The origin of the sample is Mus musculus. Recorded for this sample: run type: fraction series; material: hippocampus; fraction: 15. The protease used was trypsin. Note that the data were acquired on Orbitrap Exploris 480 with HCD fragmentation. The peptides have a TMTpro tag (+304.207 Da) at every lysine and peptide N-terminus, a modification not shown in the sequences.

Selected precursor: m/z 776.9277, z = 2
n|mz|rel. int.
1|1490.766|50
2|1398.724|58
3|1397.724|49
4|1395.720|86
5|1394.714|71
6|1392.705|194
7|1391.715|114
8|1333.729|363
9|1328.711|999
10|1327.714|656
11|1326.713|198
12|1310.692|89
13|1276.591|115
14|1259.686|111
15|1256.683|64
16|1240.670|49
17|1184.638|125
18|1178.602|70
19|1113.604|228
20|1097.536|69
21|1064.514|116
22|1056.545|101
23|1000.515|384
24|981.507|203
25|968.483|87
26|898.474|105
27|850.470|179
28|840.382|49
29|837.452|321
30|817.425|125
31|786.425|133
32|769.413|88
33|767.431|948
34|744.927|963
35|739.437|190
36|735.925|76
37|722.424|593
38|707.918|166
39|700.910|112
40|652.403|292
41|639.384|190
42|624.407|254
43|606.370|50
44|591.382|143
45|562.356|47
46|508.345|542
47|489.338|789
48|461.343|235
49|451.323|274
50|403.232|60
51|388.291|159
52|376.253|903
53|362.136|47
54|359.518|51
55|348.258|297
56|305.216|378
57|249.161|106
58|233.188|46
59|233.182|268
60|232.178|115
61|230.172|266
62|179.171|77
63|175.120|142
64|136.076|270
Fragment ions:
451.32,y1 +K
508.35,y2 +G
639.38,y3 +M
786.43,y4 +M(+15.99)
1064.51,y6 +YD
376.25,b1 +A
489.34,b2 +I
652.40,b3 +Y
767.43,b4 +D
722.42,y4-64
837.45,y5-64
1000.52,y6-64
1113.60,y7-64
850.47,b5-64
981.51,b6-64
348.26,a1
461.34,a2
624.41,a3
739.44,a4
744.93,precursor-64^2+
136.08,Imm-Y
305.22,intact tag
Sequence: AIYDM(+15.99)MGK, probability 0.60; AIYDMM(+15.99)GK, probability 0.40
Same sequence; the site is what is uncertain.
Observed mass: 1551.841 Da